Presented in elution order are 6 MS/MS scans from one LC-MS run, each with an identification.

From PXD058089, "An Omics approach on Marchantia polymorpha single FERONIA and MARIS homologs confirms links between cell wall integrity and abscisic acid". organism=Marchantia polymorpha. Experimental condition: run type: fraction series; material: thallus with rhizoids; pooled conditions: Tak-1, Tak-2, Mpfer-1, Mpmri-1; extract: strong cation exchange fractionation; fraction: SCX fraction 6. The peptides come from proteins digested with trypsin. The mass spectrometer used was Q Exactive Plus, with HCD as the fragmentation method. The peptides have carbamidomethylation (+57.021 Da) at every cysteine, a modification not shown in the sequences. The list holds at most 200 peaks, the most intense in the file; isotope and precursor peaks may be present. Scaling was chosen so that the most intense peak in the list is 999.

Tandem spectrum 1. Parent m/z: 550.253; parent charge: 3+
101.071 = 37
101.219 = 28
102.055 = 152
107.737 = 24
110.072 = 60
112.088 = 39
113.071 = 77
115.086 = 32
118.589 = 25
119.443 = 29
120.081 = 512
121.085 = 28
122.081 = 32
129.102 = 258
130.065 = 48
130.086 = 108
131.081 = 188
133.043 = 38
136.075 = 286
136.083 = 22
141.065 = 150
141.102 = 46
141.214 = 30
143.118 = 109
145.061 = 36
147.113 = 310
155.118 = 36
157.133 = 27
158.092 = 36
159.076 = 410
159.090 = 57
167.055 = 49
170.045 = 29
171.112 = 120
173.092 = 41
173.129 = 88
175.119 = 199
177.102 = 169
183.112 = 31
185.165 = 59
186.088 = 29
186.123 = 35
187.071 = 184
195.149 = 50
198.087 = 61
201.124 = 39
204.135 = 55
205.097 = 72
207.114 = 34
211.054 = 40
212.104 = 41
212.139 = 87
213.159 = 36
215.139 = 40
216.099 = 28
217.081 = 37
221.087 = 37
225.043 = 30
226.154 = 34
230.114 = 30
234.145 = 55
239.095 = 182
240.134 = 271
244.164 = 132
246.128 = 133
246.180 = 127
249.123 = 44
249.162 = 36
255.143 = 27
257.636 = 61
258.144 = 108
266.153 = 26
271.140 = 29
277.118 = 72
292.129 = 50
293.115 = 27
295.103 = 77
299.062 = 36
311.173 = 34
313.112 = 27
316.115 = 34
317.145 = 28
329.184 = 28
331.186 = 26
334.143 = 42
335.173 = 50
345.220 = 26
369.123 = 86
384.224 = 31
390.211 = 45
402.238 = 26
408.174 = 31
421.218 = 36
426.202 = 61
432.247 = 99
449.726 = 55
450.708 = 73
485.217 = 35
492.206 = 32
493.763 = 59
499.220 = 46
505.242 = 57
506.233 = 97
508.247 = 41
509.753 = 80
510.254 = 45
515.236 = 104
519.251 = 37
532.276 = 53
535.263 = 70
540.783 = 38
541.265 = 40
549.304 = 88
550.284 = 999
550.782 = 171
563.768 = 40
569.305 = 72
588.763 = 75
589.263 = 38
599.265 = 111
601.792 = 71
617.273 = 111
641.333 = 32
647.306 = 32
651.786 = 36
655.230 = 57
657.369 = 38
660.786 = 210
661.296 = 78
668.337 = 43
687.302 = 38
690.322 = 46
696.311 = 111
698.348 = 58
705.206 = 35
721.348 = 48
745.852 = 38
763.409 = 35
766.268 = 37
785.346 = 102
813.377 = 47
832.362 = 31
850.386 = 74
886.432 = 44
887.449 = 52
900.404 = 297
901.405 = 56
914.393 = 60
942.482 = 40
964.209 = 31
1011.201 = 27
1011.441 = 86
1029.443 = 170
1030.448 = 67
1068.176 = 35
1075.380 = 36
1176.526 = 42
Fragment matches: 102.055 E immonium, 110.072 H immonium, 120.081 F immonium, 121.085 F immonium isotope, 129.102 y1-H2O, 130.086 y1-NH3, 131.081 a2, 141.065 b2-H2O, 143.118 int(VA-CO), 145.061 int(SG), 147.113 y1, 159.076 b2, 171.112 int(VA), 173.129 int(TV-CO), 177.102 int(GF-CO), 183.112 int(TV-H2O), 187.071 int(GE), 198.087 int(ASG-H2O), 201.124 int(TV), 205.097 int(GF), 216.099 int(ASG), 217.081 int(ES), 240.134 b3-H2O, 246.180 y2, 249.123 int(FE-CO), 258.144 b3, 277.118 int(FE), 292.129 int(SGF), 311.173 b4-H2O, 329.184 b4, 334.143 int(GFE), 432.247 y4, 450.708 y8 2+, 506.233 y9-H2O 2+, 515.236 y9 2+, 569.305 y5, 588.763 y10 2+, 589.263 y10 2+ isotope, 617.273 y11 2+, 651.786 y12-H2O 2+, 660.786 y12 2+, 687.302 y13-H2O 2+, 696.311 y13 2+, 698.348 y6, 745.852 y14 2+, 813.377 y7, 900.404 y8, 901.405 y8 isotope, 1011.441 y9-H2O, 1029.443 y9, 1030.448 y9 isotope, 1176.526 y10
Interpretation: GTVASGFESN[Deamidated]EHGEVK
Reliability: very high, 99%
Elemental formula: C69H105N19O28 | Bonds covered: 13 of 15

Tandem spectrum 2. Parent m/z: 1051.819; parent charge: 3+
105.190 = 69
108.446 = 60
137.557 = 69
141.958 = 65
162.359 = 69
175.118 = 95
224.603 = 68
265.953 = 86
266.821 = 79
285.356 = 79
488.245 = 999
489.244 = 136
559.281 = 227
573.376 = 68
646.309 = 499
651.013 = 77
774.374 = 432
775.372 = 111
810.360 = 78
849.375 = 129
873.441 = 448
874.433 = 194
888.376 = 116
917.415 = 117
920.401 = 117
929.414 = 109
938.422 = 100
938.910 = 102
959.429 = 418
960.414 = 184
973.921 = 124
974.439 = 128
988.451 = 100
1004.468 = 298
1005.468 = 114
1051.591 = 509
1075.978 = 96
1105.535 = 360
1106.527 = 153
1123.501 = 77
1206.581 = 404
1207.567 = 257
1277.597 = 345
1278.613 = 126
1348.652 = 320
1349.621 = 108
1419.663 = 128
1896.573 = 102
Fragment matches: 175.118 y1, 488.245 y4, 489.244 y4 isotope, 559.281 y5, 646.309 y6, 774.374 y7, 775.372 y7 isotope, 873.441 y8, 874.433 y18-H2O 2+, 888.376 b8, 929.414 b19-H2O 2+, 938.422 b19 2+, 959.429 b9, 973.921 b20 2+, 1004.468 y9, 1005.468 y9 isotope, 1105.535 y10, 1206.581 y11, 1277.597 y12, 1348.652 y13, 1419.663 y14
Interpretation: FSHDTATQAPTETTGSTAAATTMVQSAPSER with an M+1 precursor
Reliability: high, 90%
Elemental formula: C129H206N38O52S | Bonds covered: 14 of 30

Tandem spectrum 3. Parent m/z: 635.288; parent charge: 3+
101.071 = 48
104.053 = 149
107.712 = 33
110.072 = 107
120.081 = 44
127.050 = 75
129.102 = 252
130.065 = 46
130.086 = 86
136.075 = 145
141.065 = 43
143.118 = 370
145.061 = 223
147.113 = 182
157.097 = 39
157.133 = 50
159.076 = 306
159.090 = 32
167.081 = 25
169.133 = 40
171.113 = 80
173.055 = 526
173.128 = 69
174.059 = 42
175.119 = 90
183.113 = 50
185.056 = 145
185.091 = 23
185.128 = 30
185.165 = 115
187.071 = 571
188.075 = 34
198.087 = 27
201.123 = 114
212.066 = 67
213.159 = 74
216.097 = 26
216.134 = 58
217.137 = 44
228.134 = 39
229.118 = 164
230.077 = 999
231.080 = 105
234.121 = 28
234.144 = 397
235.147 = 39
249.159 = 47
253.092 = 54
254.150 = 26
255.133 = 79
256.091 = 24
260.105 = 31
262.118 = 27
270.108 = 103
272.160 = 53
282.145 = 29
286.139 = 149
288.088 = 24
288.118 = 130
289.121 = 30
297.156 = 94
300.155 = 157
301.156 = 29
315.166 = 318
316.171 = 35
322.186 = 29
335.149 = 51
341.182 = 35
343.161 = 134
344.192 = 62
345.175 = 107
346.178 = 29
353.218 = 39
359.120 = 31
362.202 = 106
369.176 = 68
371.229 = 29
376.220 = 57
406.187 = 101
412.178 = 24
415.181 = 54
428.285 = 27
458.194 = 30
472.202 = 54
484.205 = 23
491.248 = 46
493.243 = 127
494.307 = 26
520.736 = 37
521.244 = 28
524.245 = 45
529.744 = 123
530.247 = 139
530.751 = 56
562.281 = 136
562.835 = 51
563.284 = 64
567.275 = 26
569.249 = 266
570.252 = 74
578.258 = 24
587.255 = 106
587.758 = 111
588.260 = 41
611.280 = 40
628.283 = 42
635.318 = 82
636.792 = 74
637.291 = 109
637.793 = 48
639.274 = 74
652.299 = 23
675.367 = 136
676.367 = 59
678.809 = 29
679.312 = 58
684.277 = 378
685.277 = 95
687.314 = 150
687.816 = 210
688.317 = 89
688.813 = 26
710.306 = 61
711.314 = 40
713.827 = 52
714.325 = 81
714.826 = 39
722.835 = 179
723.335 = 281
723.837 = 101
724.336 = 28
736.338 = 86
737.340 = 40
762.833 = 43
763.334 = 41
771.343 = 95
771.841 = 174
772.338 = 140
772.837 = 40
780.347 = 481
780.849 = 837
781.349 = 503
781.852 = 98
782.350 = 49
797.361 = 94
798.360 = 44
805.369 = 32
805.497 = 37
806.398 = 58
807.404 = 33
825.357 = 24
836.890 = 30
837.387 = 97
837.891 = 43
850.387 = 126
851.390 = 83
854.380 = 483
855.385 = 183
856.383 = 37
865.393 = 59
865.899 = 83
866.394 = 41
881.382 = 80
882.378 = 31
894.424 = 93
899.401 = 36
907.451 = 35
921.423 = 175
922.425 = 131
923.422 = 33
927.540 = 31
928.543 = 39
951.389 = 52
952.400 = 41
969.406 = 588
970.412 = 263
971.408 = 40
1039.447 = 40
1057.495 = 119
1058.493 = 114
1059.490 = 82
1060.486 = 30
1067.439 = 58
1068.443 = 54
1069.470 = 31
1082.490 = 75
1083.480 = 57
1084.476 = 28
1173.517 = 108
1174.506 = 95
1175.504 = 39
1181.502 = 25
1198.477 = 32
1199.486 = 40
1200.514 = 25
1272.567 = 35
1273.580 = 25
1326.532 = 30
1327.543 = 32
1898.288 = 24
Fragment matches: 101.071 Q immonium, 104.053 M immonium, 110.072 H immonium, 129.102 y1-H2O, 130.086 y1-NH3, 145.061 a2, 147.113 y1, 159.090 W immonium, 173.055 b2, 174.059 b2 isotope, 212.066 b3-H2O, 216.134 y2-H2O, 228.134 int(GGI), 230.077 b3, 231.080 b3 isotope, 234.144 y2, 235.147 y2 isotope, 254.150 int(ATV-H2O), 270.108 int(DAT-H2O), 272.160 int(ATV), 286.139 int(GID), 288.118 int(DAT), 289.121 int(DAT) isotope, 300.155 int(IDA), 301.156 int(IDA) isotope, 315.166 a4, 316.171 a4 isotope, 343.161 b4, 344.192 y3-H2O, 345.175 y3-NH3, 346.178 y3-NH3 isotope, 362.202 y3, 493.243 y4, 520.736 y9-H2O 2+, 529.744 y9 2+, 530.247 y9 2+ isotope, 530.751 y9 2+ 2nd isotope, 578.258 y10-H2O 2+, 587.255 y10 2+, 587.758 y10 2+ isotope, 588.260 y10 2+ 2nd isotope, 628.283 y11-NH3 2+, 678.809 y12-NH3 2+, 679.312 y12-NH3 2+ isotope, 687.314 y12 2+, 687.816 y12 2+ isotope, 688.317 y12 2+ 2nd isotope, 688.813 y12 2+ 3rd isotope, 713.827 y13-H2O 2+, 714.325 y13-NH3 2+, 714.826 y13-NH3 2+ isotope, 722.835 y13 2+, 723.335 y13 2+ isotope, 723.837 y13 2+ 2nd isotope, 724.336 y13 2+ 3rd isotope, 736.338 y6, 737.340 y6 isotope, 771.343 y14-H2O 2+, 771.841 y14-NH3 2+, 772.338 y14-NH3 2+ isotope, 772.837 y14-NH3 2+ 2nd isotope, 780.347 y14 2+, 780.849 y14 2+ isotope, 781.349 y14 2+ 2nd isotope, 781.852 y14 2+ 3rd isotope, 836.890 y15 2+, 837.387 y15 2+ isotope, 837.891 y15 2+ 2nd isotope, 850.387 y7, 851.390 y7 isotope, 865.393 y16 2+, 865.899 y16 2+ isotope, 866.394 y16 2+ 2nd isotope, 921.423 y8, 922.425 y8 isotope, 923.422 y8 2nd isotope, 1173.517 y10, 1272.567 y11, 1273.580 y11 isotope
Interpretation: DGGIDATVDHANGWMQSK with an M+2 precursor
Reliability: very high, 99%
Elemental formula: C79H120N24O29S | Bonds covered: 15 of 17

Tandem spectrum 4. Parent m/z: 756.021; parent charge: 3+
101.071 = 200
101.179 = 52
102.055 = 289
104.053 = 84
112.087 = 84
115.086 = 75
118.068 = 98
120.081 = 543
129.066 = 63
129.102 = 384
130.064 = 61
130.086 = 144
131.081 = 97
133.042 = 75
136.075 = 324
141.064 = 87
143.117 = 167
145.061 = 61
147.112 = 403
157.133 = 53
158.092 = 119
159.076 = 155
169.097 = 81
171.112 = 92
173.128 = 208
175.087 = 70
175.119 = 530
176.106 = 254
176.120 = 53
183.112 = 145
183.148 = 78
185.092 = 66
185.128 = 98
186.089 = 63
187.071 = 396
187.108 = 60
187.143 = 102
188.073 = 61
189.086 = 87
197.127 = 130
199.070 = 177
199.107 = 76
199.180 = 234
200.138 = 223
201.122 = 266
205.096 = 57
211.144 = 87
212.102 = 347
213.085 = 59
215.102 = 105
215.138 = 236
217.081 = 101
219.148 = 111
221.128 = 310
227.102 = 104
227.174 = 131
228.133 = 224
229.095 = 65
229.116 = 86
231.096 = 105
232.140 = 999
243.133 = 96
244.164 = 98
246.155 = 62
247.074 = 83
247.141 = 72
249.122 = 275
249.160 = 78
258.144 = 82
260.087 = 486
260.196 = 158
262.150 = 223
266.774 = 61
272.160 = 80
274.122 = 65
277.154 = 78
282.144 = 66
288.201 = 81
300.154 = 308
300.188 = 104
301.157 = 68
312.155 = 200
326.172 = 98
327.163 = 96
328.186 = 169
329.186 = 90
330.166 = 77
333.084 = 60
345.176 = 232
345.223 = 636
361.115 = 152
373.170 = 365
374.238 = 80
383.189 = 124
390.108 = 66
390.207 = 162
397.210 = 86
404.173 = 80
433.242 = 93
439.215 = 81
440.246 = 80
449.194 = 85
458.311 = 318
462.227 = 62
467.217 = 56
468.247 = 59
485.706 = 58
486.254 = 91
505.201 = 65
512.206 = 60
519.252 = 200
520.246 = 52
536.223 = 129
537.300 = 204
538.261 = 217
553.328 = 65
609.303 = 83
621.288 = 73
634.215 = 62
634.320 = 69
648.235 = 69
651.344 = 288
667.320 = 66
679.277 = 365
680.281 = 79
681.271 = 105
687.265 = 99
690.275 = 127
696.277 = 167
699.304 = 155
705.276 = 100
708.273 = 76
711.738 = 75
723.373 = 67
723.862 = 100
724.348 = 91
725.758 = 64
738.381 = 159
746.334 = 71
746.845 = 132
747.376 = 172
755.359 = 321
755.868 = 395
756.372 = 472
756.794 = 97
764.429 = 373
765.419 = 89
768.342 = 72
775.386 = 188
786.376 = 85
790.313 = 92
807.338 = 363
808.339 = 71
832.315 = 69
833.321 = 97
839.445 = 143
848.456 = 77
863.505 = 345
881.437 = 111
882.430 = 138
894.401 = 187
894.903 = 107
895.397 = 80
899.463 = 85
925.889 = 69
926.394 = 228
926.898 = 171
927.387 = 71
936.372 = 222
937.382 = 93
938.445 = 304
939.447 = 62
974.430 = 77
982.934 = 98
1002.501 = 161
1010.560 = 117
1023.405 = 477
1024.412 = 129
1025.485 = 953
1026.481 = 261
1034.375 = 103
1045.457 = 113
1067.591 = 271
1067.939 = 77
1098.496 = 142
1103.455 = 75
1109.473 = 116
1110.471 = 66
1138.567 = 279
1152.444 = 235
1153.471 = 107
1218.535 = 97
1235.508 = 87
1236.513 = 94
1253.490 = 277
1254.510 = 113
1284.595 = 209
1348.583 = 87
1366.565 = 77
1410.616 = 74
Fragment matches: 101.071 Q immonium, 102.055 E immonium, 112.087 R-NH3 immonium, 120.081 F immonium, 133.042 C(cam) immonium, 158.092 y1-NH3, 175.119 y1, 176.120 y1 isotope, 221.128 a2, 249.122 b2, 262.150 y2, 327.163 int(PSAA), 390.207 y3, 404.173 y6 2+, 440.246 int(PSAAI), 512.206 y8 2+, 519.252 y4, 538.261 int(PNPSAA), 553.328 int(PSAAIL), 679.277 y5, 680.281 y5 isotope, 786.376 b8, 790.313 y6-NH3, 807.338 y6, 808.339 y6 isotope, 881.437 b9-H2O, 882.430 b9-NH3, 894.401 y16-H2O 2+, 894.903 y16-H2O 2+ isotope, 895.397 y16-H2O 2+ 2nd isotope, 899.463 b9, 936.372 y7, 937.382 y7 isotope, 1023.405 y8, 1024.412 y8 isotope, 1152.444 y9, 1235.508 y10-H2O, 1236.513 y10-H2O isotope, 1253.490 y10, 1348.583 y11-H2O, 1366.565 y11
Interpretation: FTPNPSAAILTESEQCEQSR with an M+1 precursor
Reliability: very high, 99%
Elemental formula: C94H149N27O36S | Bonds covered: 13 of 19

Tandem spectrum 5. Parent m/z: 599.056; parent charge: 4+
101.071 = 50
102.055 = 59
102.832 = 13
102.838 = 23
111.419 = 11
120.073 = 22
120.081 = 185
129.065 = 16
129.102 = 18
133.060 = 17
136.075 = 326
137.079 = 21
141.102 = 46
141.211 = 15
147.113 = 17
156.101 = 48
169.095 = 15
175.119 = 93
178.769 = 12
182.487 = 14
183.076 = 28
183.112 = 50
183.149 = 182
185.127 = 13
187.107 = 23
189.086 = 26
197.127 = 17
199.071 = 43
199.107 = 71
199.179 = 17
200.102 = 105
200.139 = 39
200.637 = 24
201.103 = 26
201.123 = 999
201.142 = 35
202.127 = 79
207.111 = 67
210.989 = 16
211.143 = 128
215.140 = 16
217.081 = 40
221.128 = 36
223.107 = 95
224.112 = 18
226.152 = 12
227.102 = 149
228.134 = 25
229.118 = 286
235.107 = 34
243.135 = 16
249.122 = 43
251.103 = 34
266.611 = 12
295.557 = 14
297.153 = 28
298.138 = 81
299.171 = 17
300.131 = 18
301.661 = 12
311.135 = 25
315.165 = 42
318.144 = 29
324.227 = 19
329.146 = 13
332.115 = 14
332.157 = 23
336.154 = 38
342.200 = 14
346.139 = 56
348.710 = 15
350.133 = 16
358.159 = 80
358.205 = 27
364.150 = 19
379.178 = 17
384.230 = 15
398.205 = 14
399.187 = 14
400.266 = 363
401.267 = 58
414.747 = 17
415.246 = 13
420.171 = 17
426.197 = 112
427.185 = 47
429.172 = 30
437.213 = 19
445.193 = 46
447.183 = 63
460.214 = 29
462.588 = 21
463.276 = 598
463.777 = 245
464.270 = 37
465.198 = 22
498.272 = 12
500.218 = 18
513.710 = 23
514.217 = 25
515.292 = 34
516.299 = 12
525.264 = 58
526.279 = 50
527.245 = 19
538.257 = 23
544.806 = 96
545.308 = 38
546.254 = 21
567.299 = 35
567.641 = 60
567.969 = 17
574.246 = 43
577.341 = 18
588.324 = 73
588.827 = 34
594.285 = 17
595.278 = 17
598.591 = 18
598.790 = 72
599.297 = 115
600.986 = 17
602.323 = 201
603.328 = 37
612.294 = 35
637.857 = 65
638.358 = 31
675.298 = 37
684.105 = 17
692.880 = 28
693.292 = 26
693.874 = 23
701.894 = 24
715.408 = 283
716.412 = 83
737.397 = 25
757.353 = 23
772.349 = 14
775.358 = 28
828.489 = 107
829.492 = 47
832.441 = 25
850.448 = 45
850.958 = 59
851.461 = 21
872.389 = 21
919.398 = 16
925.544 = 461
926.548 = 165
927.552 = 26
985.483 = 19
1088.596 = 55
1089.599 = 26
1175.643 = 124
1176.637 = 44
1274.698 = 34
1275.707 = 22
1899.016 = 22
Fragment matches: 101.071 Q immonium, 102.055 E immonium, 120.081 F immonium, 136.075 Y immonium, 137.079 Y immonium isotope, 175.119 y1, 183.149 int(PI-CO), 187.107 int(VS), 189.086 int(ES-CO), 199.071 int(ES-H2O), 199.107 int(TP), 200.102 int(AQ), 200.139 int(QV-CO), 200.637 y3 2+, 201.103 int(AQ) isotope, 201.123 a2, 202.127 a2 isotope, 207.111 int(SF-CO), 211.143 int(PI), 215.140 int(IE-CO), 217.081 int(ES), 221.128 int(FT-CO), 223.107 int(SY-CO), 224.112 int(SY-CO) isotope, 226.152 int(PK), 227.102 int(PE), 228.134 int(QV), 229.118 b2, 235.107 int(SF), 243.135 int(IE), 249.122 int(FT), 251.103 int(SY), 297.153 int(QVS-H2O), 298.138 int(PEA), 299.171 int(AQV), 301.661 y5 2+, 311.135 int(EAQ-H2O), 315.165 int(QVS), 318.144 int(SFT-H2O), 324.227 int(PII), 329.146 int(EAQ), 336.154 int(SFT), 346.139 int(ESF-H2O), 358.159 b3, 358.205 y6 2+, 364.150 int(ESF), 399.187 int(TPEA), 400.266 y3, 401.267 y3 isotope, 414.747 y7 2+, 415.246 y7 2+ isotope, 426.197 int(PEAQ), 427.185 b4-H2O, 445.193 b4, 463.276 y8 2+, 463.777 y8 2+ isotope, 465.198 int(ESFT), 498.272 y4-NH3, 515.292 y4, 516.299 y4 isotope, 525.264 int(PEAQV), 544.806 y9 2+, 545.308 y9 2+ isotope, 567.299 y15 3+, 574.246 b5-H2O, 588.324 y10 2+, 588.827 y10 2+ isotope, 600.986 y16 3+, 602.323 y5, 603.328 y5 isotope, 612.294 int(PEAQVS), 637.857 y11 2+, 638.358 y11 2+ isotope, 675.298 b6-H2O, 692.880 y12-H2O 2+, 701.894 y12 2+, 715.408 y6, 716.412 y6 isotope, 737.397 y13 2+, 772.349 b7-H2O, 828.489 y7, 829.492 y7 isotope, 850.448 y15 2+, 919.398 b8, 925.544 y8, 926.548 y8 isotope, 927.552 y8 2nd isotope, 1088.596 y9, 1089.599 y9 isotope, 1175.643 y10, 1176.637 y10 isotope, 1274.698 y11, 1275.707 y11 isotope
Interpretation: DIESFTPEAQVSYPIISDPKR with an M+1 precursor
Reliability: very high, 99%
Elemental formula: C107H166N26O36 | Bonds covered: 17 of 20

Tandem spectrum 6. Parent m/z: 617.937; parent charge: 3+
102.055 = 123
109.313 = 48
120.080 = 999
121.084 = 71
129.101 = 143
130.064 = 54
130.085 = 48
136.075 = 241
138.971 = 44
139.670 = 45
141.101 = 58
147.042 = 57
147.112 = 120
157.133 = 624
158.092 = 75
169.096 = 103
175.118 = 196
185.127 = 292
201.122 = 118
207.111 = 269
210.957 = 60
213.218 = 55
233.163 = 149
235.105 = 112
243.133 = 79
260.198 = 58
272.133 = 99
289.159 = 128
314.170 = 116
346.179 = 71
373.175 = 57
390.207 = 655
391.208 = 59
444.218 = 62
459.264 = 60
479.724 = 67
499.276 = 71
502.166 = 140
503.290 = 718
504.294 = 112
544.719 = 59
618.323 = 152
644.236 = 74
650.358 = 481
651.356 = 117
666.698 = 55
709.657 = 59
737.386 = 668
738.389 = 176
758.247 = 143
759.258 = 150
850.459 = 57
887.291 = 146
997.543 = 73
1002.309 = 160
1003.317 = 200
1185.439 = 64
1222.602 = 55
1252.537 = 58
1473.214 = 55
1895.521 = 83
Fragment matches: 102.055 E immonium, 120.080 F immonium, 121.084 F immonium isotope, 136.075 Y immonium, 157.133 a2, 158.092 y1-NH3, 175.118 y1, 185.127 b2, 201.122 int(IS), 207.111 int(SF-CO), 235.105 int(SF), 243.133 int(LE), 272.133 y2-NH3, 289.159 y2, 314.170 b3, 373.175 y3-NH3, 390.207 y3, 391.208 y3 isotope, 503.290 y4, 504.294 y4 isotope, 650.358 y5, 651.356 y5 isotope, 737.386 y6, 738.389 y6 isotope, 758.247 b6, 887.291 b7, 1002.309 b8, 1003.317 b8 isotope
Interpretation: ALELYDEDISFLTNR with an iron(III) ion in place of three protons (+52.911 Da) (unlocalised)
Reliability: high, 90%